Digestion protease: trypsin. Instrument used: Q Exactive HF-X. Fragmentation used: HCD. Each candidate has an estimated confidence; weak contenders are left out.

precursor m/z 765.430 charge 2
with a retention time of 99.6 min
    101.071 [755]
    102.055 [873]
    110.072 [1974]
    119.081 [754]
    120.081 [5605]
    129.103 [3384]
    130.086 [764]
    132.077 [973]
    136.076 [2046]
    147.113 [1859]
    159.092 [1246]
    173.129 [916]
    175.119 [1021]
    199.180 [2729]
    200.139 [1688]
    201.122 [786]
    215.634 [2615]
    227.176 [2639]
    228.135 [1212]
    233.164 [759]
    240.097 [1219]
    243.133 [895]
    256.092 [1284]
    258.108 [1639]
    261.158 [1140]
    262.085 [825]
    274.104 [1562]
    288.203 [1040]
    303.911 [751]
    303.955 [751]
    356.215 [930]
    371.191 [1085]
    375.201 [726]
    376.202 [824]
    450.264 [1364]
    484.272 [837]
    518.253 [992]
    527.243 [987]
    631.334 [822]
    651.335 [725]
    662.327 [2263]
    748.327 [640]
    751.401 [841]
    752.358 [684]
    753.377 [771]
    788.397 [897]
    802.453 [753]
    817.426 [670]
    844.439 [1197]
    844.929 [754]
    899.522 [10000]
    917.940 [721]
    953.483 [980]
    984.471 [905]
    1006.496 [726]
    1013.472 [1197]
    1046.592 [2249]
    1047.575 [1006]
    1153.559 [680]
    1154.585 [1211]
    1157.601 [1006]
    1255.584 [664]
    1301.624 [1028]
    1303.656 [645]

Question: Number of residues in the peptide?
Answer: Residue count: 14.

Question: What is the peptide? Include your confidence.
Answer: ILEQFPGGSIDLLK
Confidence in the match: 0.99
Not ruled out: none found

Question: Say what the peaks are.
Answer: 899.522 y9; 120.081 imm F; 129.103 y1-H2O; 199.180 a2; 227.176 b2; 1046.592 y10; 147.113 y1; 450.264 y9++; 371.191 int. LEQ; 1157.601 b11; 527.243 int. PGGSID; 356.215 b3; 102.055 imm E; 484.272 b4; 631.334 b5; 130.086 y1-NH3; 101.071 imm Q; 802.453 y8

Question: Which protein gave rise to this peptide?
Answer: Ethylmalonyl-CoA decarboxylase (Echdc1, Q9D9V3), residues 61 to 74.

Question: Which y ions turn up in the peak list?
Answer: y1, y8, y9 and y10.